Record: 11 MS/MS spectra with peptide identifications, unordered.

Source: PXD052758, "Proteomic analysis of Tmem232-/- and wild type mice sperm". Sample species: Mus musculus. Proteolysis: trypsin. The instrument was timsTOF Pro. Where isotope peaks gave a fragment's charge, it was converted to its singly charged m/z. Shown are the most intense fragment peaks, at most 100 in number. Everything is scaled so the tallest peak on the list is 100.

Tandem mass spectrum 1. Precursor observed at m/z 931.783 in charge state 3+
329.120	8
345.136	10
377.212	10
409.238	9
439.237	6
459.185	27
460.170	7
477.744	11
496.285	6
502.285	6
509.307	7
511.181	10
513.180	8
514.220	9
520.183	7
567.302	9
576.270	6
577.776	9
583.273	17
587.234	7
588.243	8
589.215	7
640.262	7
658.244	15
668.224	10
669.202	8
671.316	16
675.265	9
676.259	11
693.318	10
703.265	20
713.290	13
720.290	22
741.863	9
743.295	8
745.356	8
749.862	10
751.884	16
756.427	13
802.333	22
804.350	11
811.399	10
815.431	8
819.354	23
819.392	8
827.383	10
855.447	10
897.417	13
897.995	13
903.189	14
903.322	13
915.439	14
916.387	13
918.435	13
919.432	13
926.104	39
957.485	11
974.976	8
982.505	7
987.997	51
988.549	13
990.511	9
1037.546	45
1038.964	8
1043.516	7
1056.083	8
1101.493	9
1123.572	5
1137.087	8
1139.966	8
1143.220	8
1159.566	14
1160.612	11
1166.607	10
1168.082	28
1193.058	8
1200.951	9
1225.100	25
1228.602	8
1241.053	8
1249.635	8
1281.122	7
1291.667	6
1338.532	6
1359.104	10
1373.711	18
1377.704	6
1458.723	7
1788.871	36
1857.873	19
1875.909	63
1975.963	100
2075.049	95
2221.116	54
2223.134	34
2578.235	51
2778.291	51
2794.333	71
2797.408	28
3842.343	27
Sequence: SQENNFVVSATNEIHDGNLEVSYVK
Probability: 0.99
Molecular formula: C120H185N33O44
Theoretical neutral mass: 2792.3253 Da
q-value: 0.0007
Neutral mass: 2792.327 Da
Residues whose order the peaks leave open: S1-Q2, A10-N12, I14-H15, D16-V21, Y23-K25
Marked peaks: b3 (345.136), y3 (409.238), b4 (459.185), y4 (496.285), b6-NH3 (703.265), b6 (720.290), y13++ (751.884), b7-NH3 (802.333), b7 (819.354), b15-NH3++ (827.383), b8 (918.435), b8 isotope (919.432), precursor-NH3+++ (926.104), y18++ (987.997), y9-H2O (990.511), y19++ (1037.546), y10 (1123.572), y21-NH3++ (1159.566), y21++ (1168.082), b22++ (1193.058), y22++ (1225.100), y23-NH3++ (1281.122), y12 (1373.711), y16 (1788.871), y17-H2O (1857.873), y17 (1875.909), y20 (2221.116), y23 (2578.235)

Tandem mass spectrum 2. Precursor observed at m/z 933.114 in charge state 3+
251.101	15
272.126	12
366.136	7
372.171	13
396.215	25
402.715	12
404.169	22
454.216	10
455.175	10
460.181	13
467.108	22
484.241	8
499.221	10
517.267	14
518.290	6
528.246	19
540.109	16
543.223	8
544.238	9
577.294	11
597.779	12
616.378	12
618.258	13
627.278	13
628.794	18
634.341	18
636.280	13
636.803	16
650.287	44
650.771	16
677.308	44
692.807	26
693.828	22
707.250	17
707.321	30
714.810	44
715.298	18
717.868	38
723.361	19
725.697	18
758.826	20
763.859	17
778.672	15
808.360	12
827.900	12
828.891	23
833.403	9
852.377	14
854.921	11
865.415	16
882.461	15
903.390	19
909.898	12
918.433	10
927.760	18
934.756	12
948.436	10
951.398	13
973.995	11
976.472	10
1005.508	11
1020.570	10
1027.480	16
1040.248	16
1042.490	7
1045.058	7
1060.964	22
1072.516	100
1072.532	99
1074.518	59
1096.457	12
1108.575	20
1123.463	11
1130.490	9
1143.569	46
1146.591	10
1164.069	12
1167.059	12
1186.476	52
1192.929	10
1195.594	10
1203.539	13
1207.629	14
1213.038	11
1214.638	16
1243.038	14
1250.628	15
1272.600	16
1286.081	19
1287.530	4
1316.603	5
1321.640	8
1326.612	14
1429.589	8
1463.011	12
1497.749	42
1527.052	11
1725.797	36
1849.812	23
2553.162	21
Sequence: LLPC[+57.0215]LHTLC[+57.0215]SGC[+57.0215]LEAPGLQC[+57.0215]PIC[+57.0215]K
Probability: 0.90
Molecular formula: C118H197N33O35S5
Theoretical neutral mass: 2796.3253 Da
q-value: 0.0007
Neutral mass: 2796.320 Da
Residues whose order the peaks leave open: P3-L8, G11-L13, P16-Q19, C20-K24
Marked peaks: y9-NH3++ (528.246), y11++ (636.803), y5 (677.308), b14++ (827.900), y9 (1072.532), b9 (1108.575), y10 (1143.569), b10 (1195.594), y11 (1272.600), y22++ (1286.081), b15 (1725.797), y16 (1849.812), y22-H2O (2553.162)

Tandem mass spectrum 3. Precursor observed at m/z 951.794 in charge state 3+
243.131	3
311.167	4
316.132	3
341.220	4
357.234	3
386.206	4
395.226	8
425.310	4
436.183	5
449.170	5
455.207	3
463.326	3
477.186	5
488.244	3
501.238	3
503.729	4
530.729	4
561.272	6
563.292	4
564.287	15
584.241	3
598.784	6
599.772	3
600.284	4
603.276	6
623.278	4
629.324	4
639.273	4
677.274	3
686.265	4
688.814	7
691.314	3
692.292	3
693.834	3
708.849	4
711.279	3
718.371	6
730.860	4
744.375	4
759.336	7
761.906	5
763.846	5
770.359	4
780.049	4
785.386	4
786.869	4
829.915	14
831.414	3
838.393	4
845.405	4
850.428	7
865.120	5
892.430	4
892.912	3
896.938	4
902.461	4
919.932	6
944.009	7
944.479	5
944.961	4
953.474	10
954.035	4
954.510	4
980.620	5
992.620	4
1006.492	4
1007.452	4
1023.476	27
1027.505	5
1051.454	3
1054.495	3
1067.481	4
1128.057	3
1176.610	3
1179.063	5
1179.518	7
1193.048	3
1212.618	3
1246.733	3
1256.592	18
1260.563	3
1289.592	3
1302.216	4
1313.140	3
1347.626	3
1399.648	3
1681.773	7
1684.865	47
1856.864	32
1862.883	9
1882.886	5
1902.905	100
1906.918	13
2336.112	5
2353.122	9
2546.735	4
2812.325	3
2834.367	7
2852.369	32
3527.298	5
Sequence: EVLC[+57.0215]PNKC[+57.0215]GVMSQTLIWC[+57.0215]LKC[+57.0215]EK
Probability: 0.90
Molecular formula: C121H201N33O36S5
Theoretical neutral mass: 2852.3516 Da
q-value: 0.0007
Neutral mass: 2852.360 Da
Residues whose order the peaks leave open: E1-V2, C4-P5, N6-C8, G9-I16, W17-L19, E22-K23
Marked peaks: y3 (436.183), b8++ (501.238), y7-NH3++ (503.729), y4 (564.287), y11-H2O++ (730.860), y7 (1023.476), y18++ (1128.057), y20++ (1256.592), b21++ (1289.592), y21++ (1313.140)

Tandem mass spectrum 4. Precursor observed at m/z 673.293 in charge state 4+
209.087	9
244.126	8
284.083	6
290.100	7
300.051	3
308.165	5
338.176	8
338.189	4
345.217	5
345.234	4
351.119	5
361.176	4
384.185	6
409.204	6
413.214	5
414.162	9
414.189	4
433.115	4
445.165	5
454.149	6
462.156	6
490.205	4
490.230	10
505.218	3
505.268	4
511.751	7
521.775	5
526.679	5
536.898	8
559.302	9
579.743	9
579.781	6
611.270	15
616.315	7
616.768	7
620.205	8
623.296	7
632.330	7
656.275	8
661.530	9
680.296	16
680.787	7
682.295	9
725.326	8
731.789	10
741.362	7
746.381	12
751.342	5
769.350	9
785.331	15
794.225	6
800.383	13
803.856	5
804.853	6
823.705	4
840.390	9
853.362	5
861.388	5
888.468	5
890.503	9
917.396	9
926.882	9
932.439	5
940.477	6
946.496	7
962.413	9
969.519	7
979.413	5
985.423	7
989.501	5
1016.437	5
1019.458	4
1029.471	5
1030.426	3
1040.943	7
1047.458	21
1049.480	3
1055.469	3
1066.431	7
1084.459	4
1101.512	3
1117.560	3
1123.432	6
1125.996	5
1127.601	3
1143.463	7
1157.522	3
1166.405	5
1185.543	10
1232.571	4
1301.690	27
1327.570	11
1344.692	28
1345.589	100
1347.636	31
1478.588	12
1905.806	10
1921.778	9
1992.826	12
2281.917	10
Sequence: HSLASDSAAEDKDSMETDDC[+57.0215]PRPR
Probability: 0.90
Molecular formula: C105H168N34O45S2
Theoretical neutral mass: 2689.1344 Da
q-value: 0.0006
Neutral mass: 2689.143 Da
Residues whose order the peaks leave open: H1-L3, S5-D6, E10-D11, S14-D18, D19-R24
Marked peaks: b3 (338.176), b6 (611.270), b7-H2O (680.296), y11++ (682.295), b8-H2O (751.342), b8 (769.350), y6 (800.383), y13++ (803.856), b9 (840.390), b11-H2O (1066.431), b11 (1084.459), b21-NH3++ (1123.432), b13 (1327.570), y12 (1478.588), y16 (1921.778), y17 (1992.826), y20 (2281.917)

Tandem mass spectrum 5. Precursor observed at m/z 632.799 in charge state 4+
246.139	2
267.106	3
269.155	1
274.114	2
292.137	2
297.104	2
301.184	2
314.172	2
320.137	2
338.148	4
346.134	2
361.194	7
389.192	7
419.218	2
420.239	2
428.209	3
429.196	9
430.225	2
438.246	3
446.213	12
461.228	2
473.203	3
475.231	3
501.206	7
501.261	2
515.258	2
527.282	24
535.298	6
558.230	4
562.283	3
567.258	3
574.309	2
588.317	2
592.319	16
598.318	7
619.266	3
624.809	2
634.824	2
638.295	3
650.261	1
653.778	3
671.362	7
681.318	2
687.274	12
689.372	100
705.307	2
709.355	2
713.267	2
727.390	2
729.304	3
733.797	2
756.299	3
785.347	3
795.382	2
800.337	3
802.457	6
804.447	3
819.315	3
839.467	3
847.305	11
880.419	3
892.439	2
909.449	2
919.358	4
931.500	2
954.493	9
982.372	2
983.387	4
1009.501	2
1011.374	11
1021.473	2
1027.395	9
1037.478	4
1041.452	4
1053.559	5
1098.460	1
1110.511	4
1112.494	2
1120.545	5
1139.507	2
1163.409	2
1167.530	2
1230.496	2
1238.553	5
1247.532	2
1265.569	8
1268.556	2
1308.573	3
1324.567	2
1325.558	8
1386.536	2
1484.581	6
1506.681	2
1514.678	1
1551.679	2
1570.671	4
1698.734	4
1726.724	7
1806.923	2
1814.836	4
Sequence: HEAYGEC[+57.0215]YKVSC[+57.0215]LEIPGPHGPK
Probability: 0.99
Molecular formula: C111H166N30O34S2
Theoretical neutral mass: 2527.1624 Da
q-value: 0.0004
Neutral mass: 2527.167 Da
Residues whose order the peaks leave open: H1-E2, Y8-V10, G20-K22
Marked peaks: b2 (267.106), y3 (301.184), b3-H2O (320.137), b3 (338.148), int PGPH (389.192), y4 (438.246), int PGPHG (446.213), int KVSC[+57.0215] (475.231), b4 (501.206), y5 (535.298), b5 (558.230), y6 (592.319), b10++ (619.266), b11-H2O++ (653.778), b6 (687.274), y7 (689.372), b12-H2O++ (733.797), y8 (802.457), b7 (847.305), y9 (931.500), b11 (1324.567), b12 (1484.581), a14 (1698.734), b14 (1726.724)

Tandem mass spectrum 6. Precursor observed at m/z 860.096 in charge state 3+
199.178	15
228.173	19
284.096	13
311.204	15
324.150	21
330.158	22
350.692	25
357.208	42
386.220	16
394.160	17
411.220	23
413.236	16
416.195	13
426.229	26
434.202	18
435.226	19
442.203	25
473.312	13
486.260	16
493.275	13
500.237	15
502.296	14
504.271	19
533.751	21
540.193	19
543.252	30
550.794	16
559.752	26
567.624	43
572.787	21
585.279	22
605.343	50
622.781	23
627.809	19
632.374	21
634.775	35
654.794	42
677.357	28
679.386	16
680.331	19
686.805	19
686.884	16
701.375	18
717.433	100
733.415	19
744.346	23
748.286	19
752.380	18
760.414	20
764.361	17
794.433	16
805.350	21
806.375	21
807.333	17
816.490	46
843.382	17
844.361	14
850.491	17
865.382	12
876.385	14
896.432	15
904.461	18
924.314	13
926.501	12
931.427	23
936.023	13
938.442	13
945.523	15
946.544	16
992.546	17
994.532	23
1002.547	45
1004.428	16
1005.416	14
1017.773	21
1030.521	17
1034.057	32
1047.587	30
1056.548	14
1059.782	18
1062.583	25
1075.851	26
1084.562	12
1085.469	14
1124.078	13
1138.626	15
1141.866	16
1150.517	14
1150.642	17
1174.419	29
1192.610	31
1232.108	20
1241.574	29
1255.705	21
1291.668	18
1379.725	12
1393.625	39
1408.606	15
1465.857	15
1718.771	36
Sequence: TTEQDLKDYFSTFGEVLMVQVK
Probability: 0.90
Molecular formula: C116H180N26O38S
Theoretical neutral mass: 2577.2673 Da
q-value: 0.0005
Neutral mass: 2577.266 Da
Residues whose order the peaks leave open: T1-E3, Q4-D8, Y9-F10, S11-F13, G14-E15, L17-M18, V19-K22
Marked peaks: y2-H2O (228.173), y3-NH3 (357.208), y4 (473.312), y9-NH3++ (493.275), y6 (717.433), y7 (816.490), b8 (931.427), y9 (1002.547), y19++ (1124.078), b10 (1241.574)

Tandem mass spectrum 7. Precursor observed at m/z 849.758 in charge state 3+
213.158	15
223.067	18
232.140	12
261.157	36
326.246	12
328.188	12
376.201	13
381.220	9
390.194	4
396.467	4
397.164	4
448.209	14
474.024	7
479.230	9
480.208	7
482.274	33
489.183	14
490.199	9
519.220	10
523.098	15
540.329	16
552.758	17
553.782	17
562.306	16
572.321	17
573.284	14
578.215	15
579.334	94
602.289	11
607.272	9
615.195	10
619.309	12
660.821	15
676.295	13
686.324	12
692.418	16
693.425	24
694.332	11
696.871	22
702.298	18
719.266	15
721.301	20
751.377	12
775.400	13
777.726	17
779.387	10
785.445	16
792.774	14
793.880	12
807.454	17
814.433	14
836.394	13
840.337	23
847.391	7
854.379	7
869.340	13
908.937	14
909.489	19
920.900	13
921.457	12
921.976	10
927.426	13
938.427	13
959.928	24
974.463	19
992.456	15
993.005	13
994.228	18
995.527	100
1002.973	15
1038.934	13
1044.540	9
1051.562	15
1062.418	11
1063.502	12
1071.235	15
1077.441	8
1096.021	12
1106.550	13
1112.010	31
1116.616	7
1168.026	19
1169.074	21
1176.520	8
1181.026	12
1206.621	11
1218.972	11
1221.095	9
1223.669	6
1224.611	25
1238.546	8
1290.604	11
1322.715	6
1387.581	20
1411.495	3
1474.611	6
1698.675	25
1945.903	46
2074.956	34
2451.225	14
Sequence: VIIFEETMSGSMVQSTDIPHLGR
Probability: 0.99
Molecular formula: C110H179N29O36S2
Theoretical neutral mass: 2546.2509 Da
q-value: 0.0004
Neutral mass: 2546.252 Da
Residues whose order the peaks leave open: T7-V13, S15-T16, H20-L21, G22-R23
Marked peaks: b2 (213.158), y2 (232.140), b3 (326.246), y4 (482.274), y10-NH3++ (553.782), y10++ (562.306), y5 (579.334), y6 (692.418), y7 (807.454), b7-H2O (814.433), y17++ (908.937), y9 (995.527), y10-NH3 (1106.550), y22++ (1224.611), y18 (1945.903), y19 (2074.956)

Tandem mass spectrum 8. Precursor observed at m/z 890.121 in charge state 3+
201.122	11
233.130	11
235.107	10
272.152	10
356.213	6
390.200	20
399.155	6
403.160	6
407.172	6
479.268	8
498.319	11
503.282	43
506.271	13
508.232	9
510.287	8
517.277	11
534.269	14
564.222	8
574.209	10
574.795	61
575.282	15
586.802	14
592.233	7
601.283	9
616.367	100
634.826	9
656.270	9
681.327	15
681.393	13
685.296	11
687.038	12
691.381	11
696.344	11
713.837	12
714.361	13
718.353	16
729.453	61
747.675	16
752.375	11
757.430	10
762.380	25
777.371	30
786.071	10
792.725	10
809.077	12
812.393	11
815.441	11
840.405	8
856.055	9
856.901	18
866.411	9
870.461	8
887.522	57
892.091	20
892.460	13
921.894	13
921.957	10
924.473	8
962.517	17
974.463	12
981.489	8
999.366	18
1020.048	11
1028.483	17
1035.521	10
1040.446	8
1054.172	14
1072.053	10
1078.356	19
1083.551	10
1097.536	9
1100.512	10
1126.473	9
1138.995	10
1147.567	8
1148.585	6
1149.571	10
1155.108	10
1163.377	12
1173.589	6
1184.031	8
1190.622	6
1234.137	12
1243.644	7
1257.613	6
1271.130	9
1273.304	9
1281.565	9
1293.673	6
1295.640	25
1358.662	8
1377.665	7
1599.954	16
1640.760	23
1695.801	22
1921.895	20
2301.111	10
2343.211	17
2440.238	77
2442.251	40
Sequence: EVPAEVHFPIAADFEESAILINEK
Probability: 0.90
Molecular formula: C122H186N28O39
Theoretical neutral mass: 2667.3432 Da
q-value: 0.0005
Neutral mass: 2667.341 Da
Residues whose order the peaks leave open: E1-V2, A4-E5, V6-H7, F8-A11, A12-E16, S17-A18, N22-K24
Marked peaks: a2 (201.122), y3 (390.200), y4 (503.282), int PAEVH (534.269), b11-H2O++ (586.802), y5 (616.367), y6 (729.453), b7 (762.380), y8 (887.522), y19++ (1072.053), b20++ (1083.551), b11 (1190.622), b12-H2O (1243.644), b13-H2O (1358.662), b18-H2O (1921.895), y21 (2343.211), y22 (2440.238)

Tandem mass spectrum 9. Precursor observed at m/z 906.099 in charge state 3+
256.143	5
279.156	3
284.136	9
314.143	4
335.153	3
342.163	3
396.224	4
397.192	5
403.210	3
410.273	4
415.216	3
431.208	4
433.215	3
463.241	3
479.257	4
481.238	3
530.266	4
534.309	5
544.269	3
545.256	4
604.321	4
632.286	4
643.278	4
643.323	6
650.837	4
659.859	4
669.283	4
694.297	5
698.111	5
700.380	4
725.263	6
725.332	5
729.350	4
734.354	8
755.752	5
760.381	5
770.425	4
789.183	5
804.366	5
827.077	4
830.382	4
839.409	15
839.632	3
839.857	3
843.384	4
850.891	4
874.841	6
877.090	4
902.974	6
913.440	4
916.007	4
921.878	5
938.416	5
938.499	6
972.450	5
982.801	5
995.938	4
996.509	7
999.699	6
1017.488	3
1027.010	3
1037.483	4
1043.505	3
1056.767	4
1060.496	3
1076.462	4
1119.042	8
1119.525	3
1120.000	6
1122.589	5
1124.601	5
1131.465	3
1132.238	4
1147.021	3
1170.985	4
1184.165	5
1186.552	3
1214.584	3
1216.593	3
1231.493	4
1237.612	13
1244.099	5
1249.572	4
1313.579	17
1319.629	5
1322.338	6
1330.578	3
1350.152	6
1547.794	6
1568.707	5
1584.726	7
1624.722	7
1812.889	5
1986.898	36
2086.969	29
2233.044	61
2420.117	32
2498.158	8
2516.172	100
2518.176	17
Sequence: SIPWFVSDVTEHDFNWIVEHMK
Probability: 0.90
Molecular formula: C127H178N30O35S
Theoretical neutral mass: 2715.2792 Da
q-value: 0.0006
Neutral mass: 2715.275 Da
Residues whose order the peaks leave open: P3-W4, S7-V9, E11-I17, V18-E19, H20-K22
Marked peaks: y3 (415.216), int PWF (431.208), y7-NH3++ (463.241), y5 (643.323), y13++ (843.384), y21+++ (877.090), b16-NH3++ (972.450), b17++ (1037.483), y17++ (1043.505), y9-NH3 (1186.552), y20-H2O++ (1249.572), y12 (1584.726), y16 (1986.898), y18 (2233.044), y20-H2O (2498.158), y20 (2516.172)

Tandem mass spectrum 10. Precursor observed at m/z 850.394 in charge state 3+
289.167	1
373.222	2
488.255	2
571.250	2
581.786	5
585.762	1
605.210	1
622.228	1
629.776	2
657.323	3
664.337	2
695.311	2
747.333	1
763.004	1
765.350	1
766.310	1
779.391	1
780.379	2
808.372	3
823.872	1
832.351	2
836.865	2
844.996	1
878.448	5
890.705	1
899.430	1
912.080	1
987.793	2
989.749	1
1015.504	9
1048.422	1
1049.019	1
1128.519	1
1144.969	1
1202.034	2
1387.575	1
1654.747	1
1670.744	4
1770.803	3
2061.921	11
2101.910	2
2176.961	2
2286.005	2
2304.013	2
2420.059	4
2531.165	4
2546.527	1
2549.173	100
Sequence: KPFDPENTEEAEFHVDESTTVK
Probability: 0.90
Molecular formula: C111H165N27O42
Theoretical neutral mass: 2548.1605 Da
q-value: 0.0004
Neutral mass: 2548.160 Da
Residues whose order the peaks leave open: K1-F3, P5-A11, D16-S18
Marked peaks: b3 (373.222), b4 (488.255), y10++ (581.786), b10-NH3++ (585.762), b11++ (629.776), y7 (779.391), y8 (878.448), y9 (1015.504), b21++ (1202.034), b12 (1387.575), b15 (1770.803), y18 (2061.921), b18 (2101.910), y19 (2176.961), b20-H2O (2286.005), b20 (2304.013), precursor (2549.173)

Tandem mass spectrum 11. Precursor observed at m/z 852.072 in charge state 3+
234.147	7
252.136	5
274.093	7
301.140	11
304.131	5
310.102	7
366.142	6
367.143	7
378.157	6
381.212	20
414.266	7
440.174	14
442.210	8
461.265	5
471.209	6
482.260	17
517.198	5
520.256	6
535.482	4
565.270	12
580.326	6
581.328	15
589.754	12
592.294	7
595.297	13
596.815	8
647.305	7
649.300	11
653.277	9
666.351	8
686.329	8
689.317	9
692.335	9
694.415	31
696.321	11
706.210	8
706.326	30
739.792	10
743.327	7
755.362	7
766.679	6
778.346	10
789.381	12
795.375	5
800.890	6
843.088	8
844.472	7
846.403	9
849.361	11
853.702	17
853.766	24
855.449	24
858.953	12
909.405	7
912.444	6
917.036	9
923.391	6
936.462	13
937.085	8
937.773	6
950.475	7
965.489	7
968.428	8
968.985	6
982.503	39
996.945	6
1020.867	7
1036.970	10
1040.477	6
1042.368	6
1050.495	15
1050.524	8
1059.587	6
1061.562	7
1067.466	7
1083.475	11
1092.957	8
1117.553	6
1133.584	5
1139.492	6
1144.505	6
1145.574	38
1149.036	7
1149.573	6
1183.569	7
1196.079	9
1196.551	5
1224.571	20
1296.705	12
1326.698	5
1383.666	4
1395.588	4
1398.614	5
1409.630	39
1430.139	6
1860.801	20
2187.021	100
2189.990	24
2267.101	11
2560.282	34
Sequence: SSNPPHIFASADNAYQC[+57.0215]LVTFSK
Probability: 0.90
Molecular formula: C113H168N30O36S
Theoretical neutral mass: 2553.1958 Da
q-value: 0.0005
Neutral mass: 2553.194 Da
Residues whose order the peaks leave open: S1-D12, N13-A14, Q16-C17, S22-K23
Marked peaks: y2 (234.147), y3 (381.212), y4 (482.260), y5 (581.328), y6 (694.415), b14-H2O++ (696.321), b15-NH3++ (778.346), precursor-NH3+++ (846.403), y8-NH3 (965.489), y8 (982.503), b19++ (1036.970), y9 (1145.574), b12 (1224.571), b14 (1409.630), b17 (1860.801)